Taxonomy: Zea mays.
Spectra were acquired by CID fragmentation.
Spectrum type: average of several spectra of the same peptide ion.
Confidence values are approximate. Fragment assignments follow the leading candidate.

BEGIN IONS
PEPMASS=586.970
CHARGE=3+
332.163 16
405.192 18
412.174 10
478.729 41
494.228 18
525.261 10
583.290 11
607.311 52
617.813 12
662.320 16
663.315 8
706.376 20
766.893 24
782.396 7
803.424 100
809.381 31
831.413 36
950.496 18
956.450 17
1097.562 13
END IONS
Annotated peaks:
b7++: 405.192
b4: 412.174
b8++: 478.729
y4: 494.228
b5: 525.261
y5: 607.311
y10++: 617.813
b6: 662.320
b6 isotope: 663.315
y6: 706.376
y13++: 766.893
y7: 803.424
b7: 809.381
y14++: 831.413
y8: 950.496
b8: 956.450
y9: 1097.562
Best candidate: PEGQIHFFPVIFDGR (confidence 99%)
Molecular formula: C84H119N21O21
Calculated mass: 1757.8889 Da
Residues whose order the peaks leave open: G3-Q4, F12-R15